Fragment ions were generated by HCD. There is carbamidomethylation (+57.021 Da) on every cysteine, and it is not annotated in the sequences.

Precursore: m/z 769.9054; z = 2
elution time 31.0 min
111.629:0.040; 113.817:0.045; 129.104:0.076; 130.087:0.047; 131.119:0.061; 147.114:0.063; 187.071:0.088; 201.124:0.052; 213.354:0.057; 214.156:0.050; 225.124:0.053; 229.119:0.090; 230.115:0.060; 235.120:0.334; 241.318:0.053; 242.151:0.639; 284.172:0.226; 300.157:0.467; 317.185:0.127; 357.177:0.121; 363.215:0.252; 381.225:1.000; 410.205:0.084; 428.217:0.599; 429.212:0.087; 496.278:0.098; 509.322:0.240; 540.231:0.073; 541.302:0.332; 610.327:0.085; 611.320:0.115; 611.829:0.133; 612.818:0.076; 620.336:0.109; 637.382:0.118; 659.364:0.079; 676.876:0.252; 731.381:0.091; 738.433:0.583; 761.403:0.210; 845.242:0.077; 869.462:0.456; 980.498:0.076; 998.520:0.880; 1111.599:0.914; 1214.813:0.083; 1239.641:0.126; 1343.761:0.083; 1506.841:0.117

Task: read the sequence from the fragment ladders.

With a charge of 2+, the precursor at m/z 769.9054 amounts to 1537.796 Da as a neutral molecule.

We read the y series from the C-terminus, starting from water plus a proton (19.018):
y1 147.114: +128.096 = K
y2 284.172: +137.058 = H
y3 381.225: +97.053 = P
y4 509.322: +128.097 = K
y5 637.382: +128.060 = Q
y6 738.433: +101.051 = T
y7 869.462: +131.029 = M
y8 998.520: +129.058 = E
y9 1111.599: +113.079 = L/I
y10 1239.641: +128.042 = Q
Difference between MH+ and the last y ion: 299.16 = possibly L/I + W

b fragments, read from the N-terminus, starting with one proton (1.007):
b? 187.071: +186.064 = possibly W, or A + D, or E + G
b? 300.157: +113.086 = L/I
b? 428.217: +128.060 = Q
b? 541.302: +113.085 = L/I

So far the sequence reads {186.064}LQLEMTQKPHK, with masses in place of the unread parts. Read L as L or I.

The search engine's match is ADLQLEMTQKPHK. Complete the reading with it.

- AD: calculated 186.064, observed 186.064
Its calculated mass is 1537.792 Da, and the precursor gives 1537.796.

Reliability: 99%
Matched peaks: 147.11 (y1); 284.17 (y2); 381.23 (y3); 509.32 (y4); 637.38 (y5); 738.43 (y6); 869.46 (y7); 998.52 (y8); 1111.60 (y9); 1239.64 (y10); 620.34 (y10++); 676.88 (y11++); 187.07 (b2); 300.16 (b3); 428.22 (b4); 541.30 (b5); 129.10 (y1-H2O); 130.09 (y1-NH3); 363.22 (y3-H2O); 980.50 (y8-H2O); 611.32 (y10-H2O++); 611.83 (y10-NH3++); 410.21 (b4-H2O); 761.40 (prec-NH3++); 201.12 (DL-CO internal); 214.16 (LQ-CO internal); 229.12 (DL internal); 230.12 (TQ internal); 235.12 (PH internal); 242.15 (LQ internal); 357.18 (DLQ internal)